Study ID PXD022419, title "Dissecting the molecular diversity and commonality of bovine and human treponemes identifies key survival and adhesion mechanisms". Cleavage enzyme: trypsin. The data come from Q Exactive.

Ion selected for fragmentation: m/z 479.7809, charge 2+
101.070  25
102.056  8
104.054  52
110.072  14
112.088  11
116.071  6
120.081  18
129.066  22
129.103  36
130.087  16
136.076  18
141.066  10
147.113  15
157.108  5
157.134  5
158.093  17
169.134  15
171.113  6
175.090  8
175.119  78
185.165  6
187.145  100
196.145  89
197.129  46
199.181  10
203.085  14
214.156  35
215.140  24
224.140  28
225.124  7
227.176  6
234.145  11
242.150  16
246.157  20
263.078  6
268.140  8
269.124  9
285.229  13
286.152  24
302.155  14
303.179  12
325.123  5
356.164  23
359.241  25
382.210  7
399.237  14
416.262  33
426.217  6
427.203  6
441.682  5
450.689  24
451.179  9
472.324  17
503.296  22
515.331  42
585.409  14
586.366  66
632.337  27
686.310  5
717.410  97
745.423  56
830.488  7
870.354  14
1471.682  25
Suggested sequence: QLMAVIQR, probability 0.99
Mods: none
Formula: C41H75N13O11S
Error: +4.5 ppm
Explained intensity: 45%
Order not fixed by the main ion series: none
Matched peaks:
- a1, 101.070
- imm. M, 104.054
- imm. R-NH3, 112.088
- y1-H2O, 157.108
- y1-NH3, 158.093
- int. AV, 171.113
- int. MA-CO, 175.090
- y1, 175.119
- int. MA, 203.085
- a2, 214.156
- b2-H2O, 224.140
- b2-NH3, 225.124
- b2, 242.150
- y2-NH3, 286.152
- int. MAV, 302.155
- y2, 303.179
- b3-NH3, 356.164
- y3-NH3, 399.237
- y3, 416.262
- b4-H2O, 426.217
- b4-NH3, 427.203
- y4, 515.331
- y5, 586.366
- y6, 717.410
- y7, 830.488